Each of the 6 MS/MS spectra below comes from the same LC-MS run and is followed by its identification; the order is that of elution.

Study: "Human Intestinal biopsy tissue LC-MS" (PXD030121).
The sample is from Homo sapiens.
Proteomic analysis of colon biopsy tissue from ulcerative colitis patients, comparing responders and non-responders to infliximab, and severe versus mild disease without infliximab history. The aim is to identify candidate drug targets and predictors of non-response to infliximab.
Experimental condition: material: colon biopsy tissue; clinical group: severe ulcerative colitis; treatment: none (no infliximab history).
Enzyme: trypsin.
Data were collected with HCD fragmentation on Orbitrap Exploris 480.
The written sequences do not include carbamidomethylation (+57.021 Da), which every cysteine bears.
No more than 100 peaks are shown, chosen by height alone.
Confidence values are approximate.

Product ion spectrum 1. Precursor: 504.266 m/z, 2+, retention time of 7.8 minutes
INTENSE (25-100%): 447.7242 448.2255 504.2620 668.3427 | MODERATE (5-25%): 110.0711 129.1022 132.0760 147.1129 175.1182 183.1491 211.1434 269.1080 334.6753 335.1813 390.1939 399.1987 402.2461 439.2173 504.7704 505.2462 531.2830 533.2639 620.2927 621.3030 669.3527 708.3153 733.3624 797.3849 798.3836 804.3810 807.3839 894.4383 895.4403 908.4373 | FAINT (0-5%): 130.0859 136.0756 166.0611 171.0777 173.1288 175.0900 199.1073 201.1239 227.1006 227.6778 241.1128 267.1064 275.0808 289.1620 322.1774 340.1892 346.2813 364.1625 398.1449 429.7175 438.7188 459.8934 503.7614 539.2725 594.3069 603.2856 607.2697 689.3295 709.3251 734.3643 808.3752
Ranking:
1. LPEHEINR (99%)
Assignments:
175.1182 y1
289.1620 y2
402.2461 y3
531.2830 y4
668.3427 y5
334.6753 y5²⁺
797.3849 y6
399.1987 y6²⁺
894.4383 y7
447.7242 y7²⁺
211.1434 b2
340.1892 b3
390.1939 y6-H2O²⁺
438.7188 y7-H2O²⁺
439.2173 y7-NH3²⁺
322.1774 b3-H2O
183.1491 a2
504.2620 precursor²⁺
199.1073 internal-PE-CO
227.1006 internal-PE
267.1064 internal-EH
364.1625 internal-PEH
110.0711 imm(H)
448.2255 y7²⁺ 13C
798.3836 y6 13C
895.4403 y7 13C

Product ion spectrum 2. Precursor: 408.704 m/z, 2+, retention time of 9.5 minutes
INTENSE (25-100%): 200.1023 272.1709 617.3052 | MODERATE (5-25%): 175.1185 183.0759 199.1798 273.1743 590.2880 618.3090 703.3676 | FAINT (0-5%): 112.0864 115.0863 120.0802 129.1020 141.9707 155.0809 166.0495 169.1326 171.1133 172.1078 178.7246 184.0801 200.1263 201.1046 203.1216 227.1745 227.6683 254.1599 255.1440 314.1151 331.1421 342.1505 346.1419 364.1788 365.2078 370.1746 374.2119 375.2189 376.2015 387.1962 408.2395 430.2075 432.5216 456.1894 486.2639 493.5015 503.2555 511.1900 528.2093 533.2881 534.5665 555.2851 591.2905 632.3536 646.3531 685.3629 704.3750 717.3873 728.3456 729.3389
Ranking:
1. AQMVDPR (99%)
Assignments:
175.1185 y1
272.1709 y2
387.1962 y3
486.2639 y4
617.3052 y5
200.1023 b2
331.1421 b3
430.2075 b4
254.1599 y2-H2O
255.1440 y2-NH3
370.1746 y3-NH3
364.1788 y6-H2O²⁺
183.0759 b2-NH3
314.1151 b3-NH3
528.2093 b5-NH3
172.1078 a2
346.1419 internal-MVD
112.0864 imm(R-NH3)
184.0801 b2-NH3 13C
201.1046 b2 13C
273.1743 y2 13C
618.3090 y5 13C

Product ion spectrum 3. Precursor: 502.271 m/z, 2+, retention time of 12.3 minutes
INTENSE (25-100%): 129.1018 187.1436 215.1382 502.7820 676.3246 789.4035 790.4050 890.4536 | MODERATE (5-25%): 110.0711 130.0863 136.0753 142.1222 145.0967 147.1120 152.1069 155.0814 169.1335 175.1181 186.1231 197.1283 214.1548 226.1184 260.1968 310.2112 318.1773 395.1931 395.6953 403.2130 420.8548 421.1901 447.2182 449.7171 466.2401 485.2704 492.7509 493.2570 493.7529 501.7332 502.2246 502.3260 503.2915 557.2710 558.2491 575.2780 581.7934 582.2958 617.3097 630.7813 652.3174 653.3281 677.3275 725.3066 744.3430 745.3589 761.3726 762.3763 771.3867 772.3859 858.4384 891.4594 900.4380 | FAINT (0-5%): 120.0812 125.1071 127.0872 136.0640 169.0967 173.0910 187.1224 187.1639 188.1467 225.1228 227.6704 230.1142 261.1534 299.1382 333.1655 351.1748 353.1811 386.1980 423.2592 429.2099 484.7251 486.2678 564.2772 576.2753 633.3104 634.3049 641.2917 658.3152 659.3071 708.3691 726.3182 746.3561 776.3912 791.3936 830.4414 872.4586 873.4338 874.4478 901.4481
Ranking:
1. LTITQEGNK (99%)
Assignments:
147.1120 y1
261.1534 y2
318.1773 y3
447.2182 y4
575.2780 y5
676.3246 y6
789.4035 y7
890.4536 y8
215.1382 b2
129.1018 y1-H2O
130.0863 y1-NH3
429.2099 y4-H2O
557.2710 y5-H2O
558.2491 y5-NH3
658.3152 y6-H2O
772.3859 y7-NH3
386.1980 y7-H2O²⁺
873.4338 y8-NH3
197.1283 b2-H2O
310.2112 b3-H2O
187.1436 a2
230.1142 internal-TQ
188.1467 a2 13C
677.3275 y6 13C
790.4050 y7 13C
891.4594 y8 13C

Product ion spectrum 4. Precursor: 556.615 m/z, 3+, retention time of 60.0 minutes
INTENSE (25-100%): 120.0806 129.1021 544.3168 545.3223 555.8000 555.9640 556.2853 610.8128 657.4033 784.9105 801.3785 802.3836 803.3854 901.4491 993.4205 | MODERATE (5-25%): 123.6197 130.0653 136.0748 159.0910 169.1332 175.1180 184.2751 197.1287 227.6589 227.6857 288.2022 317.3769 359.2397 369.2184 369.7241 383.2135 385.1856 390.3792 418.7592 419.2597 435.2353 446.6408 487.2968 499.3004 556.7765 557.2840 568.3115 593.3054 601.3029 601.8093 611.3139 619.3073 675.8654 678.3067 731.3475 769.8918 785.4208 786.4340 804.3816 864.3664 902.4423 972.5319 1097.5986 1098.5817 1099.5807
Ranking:
1. EGMLQHWELGQALR (99%)
Assignments:
175.1180 y1
288.2022 y2
359.2397 y3
487.2968 y4
544.3168 y5
657.4033 y6
786.4340 y7
972.5319 y8
675.8654 y11²⁺
769.8918 y13²⁺
610.8128 y10-NH3²⁺
678.3067 b6-H2O
993.4205 b8-H2O
159.0910 imm(W)
545.3223 y5 13C
611.3139 y10-NH3²⁺ 13C

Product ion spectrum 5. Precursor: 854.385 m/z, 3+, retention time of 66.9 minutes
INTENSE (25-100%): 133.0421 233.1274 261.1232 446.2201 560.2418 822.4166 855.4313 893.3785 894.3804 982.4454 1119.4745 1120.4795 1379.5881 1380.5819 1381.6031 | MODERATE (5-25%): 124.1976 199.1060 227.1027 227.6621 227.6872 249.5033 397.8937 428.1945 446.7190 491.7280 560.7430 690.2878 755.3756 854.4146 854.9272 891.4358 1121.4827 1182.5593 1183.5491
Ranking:
1. MPQAPPSLCVTPYPEPSECSWK (90%)
Assignments:
893.3785 y7
1119.4745 y9
560.2418 y9²⁺
1379.5881 y11
428.1945 b4
822.4166 b8
982.4454 b9
1182.5593 b11
199.1060 internal-TP
227.1027 internal-PE
233.1274 internal-PY-CO
261.1232 internal-PY
133.0421 imm(C(cam))
560.7430 y9²⁺ 13C
894.3804 y7 13C
1120.4795 y9 13C
1121.4827 y9 13C2
1380.5819 y11 13C

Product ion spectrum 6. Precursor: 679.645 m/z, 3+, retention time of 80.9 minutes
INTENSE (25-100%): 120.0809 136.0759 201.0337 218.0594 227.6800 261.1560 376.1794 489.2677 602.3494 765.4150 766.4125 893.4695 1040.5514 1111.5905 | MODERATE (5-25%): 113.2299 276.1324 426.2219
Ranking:
1. GCNGGFMTTAFQYIIDNK (99%)
Assignments:
261.1560 y2
376.1794 y3
489.2677 y4
602.3494 y5
765.4150 y6
893.4695 y7
1040.5514 y8
1111.5905 y9
218.0594 b2
276.1324 internal-FQ
120.0809 imm(F)
136.0759 imm(Y)
766.4125 y6 13C